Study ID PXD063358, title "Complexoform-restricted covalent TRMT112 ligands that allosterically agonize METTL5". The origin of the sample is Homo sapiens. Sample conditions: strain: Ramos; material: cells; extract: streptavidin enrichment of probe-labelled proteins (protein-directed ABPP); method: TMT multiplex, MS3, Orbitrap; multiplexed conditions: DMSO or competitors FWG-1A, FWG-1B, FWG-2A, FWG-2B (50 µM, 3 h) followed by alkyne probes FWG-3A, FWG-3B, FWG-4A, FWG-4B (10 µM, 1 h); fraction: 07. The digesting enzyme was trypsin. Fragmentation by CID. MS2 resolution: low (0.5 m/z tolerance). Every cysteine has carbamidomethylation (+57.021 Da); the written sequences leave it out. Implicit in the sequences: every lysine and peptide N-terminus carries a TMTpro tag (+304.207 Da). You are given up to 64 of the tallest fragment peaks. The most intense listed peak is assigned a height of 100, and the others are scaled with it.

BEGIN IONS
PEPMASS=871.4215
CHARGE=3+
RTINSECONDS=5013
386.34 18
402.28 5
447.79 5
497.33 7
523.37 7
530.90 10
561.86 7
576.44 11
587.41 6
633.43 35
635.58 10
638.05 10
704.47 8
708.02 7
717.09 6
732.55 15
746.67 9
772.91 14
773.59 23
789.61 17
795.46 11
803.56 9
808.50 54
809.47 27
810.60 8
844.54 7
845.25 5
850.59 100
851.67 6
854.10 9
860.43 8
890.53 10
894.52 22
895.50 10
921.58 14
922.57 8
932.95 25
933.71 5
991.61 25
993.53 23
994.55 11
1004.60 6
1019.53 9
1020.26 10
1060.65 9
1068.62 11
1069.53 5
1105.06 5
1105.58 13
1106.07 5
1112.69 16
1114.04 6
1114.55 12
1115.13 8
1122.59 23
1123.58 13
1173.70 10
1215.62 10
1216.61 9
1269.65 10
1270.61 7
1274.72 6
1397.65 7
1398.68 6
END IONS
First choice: DNTCVVEFQFM(+15.99)LPTSHPNR
Estimated probability: 0.99
Lower-ranked matches: none in contention
Modifications: oxidation on M11
Formula: C107[13C]7H175N29[15N]2O35S2
Precursor mass error: -2.2 ppm
Cleavages seen: 11 of 18
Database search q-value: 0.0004
Taxon: Homo sapiens
Order not shown by the fragments: D1-C4, P13-S15, P17-R19
Peak labels: 386.34 [y3]; 447.79 [b5^2]; 523.37 [y4]; 561.86 [b7^2]; 635.58 [b8^2 or b3]; 772.91 [b10^2]; 795.46 [b4]; 808.50 [y7]; 809.47 [y7 13C]; 894.52 [b5]; 895.50 [b5 13C]; 921.58 [y8]; 922.57 [y8 13C]; 993.53 [b6]; 994.55 [b6 13C]; 1068.62 [y9]; 1069.53 [y9 13C]; 1105.06 [b16-H2O^2]; 1114.04 [b16^2]; 1122.59 [b7]; 1123.58 [b7 13C]; 1215.62 [y10]; 1216.61 [y10 13C]; 1269.65 [b8]; 1270.61 [b8 13C]; 1397.65 [b9]; 1398.68 [b9 13C]